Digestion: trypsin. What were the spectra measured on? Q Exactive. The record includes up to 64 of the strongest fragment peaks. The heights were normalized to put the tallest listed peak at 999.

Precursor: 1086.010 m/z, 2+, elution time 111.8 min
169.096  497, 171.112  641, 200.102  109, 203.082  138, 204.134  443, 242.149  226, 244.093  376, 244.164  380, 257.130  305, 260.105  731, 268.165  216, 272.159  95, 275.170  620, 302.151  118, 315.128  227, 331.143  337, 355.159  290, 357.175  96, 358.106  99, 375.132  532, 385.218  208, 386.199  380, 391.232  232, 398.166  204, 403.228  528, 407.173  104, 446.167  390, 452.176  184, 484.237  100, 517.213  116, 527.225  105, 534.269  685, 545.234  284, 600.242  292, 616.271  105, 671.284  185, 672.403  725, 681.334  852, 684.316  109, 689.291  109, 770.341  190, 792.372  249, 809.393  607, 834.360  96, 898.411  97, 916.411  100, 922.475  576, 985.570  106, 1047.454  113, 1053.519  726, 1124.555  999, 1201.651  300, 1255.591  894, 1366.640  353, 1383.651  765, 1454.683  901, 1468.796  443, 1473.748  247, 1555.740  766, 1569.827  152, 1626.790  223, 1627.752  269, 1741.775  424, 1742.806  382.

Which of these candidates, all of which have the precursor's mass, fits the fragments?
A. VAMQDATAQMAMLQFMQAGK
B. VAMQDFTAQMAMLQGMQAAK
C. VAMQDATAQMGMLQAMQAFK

A, peptide VAMQDATAQMAMLQFMQAGK. Totals of matched b and y ions: 21 for A, 5 for B and 13 for C.

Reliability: almost certain
Matched peaks: 204.134 [y2+]; 275.170 [y3+]; 403.228 [y4+]; 534.269 [y5+]; 681.334 [y6+]; 809.393 [y7+]; 922.475 [y8+]; 1053.519 [y9+]; 1124.555 [y10+]; 1255.591 [y11+]; 1383.651 [y12+]; 1454.683 [y13+]; 1555.740 [y14+]; 1626.790 [y15+]; 1741.775 [y16+]; 171.112 [b2+]; 302.151 [b3+]; 545.234 [b5+]; 616.271 [b6+]; 916.411 [b9+]; 1047.454 [b10+]; 385.218 [y4-H2O+]; 386.199 [y4-NH3+]; 792.372 [y7-NH3+]; 1366.640 [y12-NH3+]; 527.225 [b5-H2O+]; 770.341 [b8-H2O+]; 898.411 [b9-H2O+]; 200.102 [internal AQ]; 203.082 [internal AM]; 242.149 [internal LQ]; 244.093 [internal QD]; 260.105 [internal MQ]; 315.128 [internal QDA]; 331.143 [internal AMQ]; 375.132 [internal MQD]; 407.173 [internal QFM]; 446.167 [internal AMQD]